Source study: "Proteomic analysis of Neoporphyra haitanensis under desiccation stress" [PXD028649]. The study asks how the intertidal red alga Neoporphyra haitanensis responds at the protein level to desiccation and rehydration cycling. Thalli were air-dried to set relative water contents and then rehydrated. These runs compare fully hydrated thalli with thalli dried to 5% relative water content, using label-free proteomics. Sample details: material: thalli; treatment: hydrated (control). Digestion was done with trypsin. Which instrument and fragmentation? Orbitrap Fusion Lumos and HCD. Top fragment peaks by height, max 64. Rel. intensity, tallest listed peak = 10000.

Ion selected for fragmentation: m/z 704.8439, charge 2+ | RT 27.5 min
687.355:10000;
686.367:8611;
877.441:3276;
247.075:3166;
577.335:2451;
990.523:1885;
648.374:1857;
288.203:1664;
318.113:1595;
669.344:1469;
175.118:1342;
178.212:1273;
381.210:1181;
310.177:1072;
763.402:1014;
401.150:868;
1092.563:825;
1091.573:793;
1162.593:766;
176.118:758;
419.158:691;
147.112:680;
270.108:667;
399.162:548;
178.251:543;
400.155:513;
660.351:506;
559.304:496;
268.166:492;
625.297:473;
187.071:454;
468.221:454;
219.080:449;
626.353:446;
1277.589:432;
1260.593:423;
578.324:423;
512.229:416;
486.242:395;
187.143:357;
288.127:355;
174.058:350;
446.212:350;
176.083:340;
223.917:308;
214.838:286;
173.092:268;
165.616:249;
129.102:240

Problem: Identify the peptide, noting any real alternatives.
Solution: MDATLNDAPVAYK
Probability: 99%

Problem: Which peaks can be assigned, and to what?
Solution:
147.112,y1
310.177,y2
381.210,y3
577.335,y5
648.374,y6
763.402,y7
877.441,y8
990.523,y9
1091.573,y10
1162.593,y11
247.075,b2
318.113,b3
419.158,b4
129.102,y1-H2O
1260.593,y12-NH3
401.150,b4-H2O
219.080,a2
268.166,int(APV)

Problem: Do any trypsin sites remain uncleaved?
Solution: No, none.

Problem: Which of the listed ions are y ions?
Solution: y1, y2, y3, y5, y6, y7, y8, y9, y10 and y11.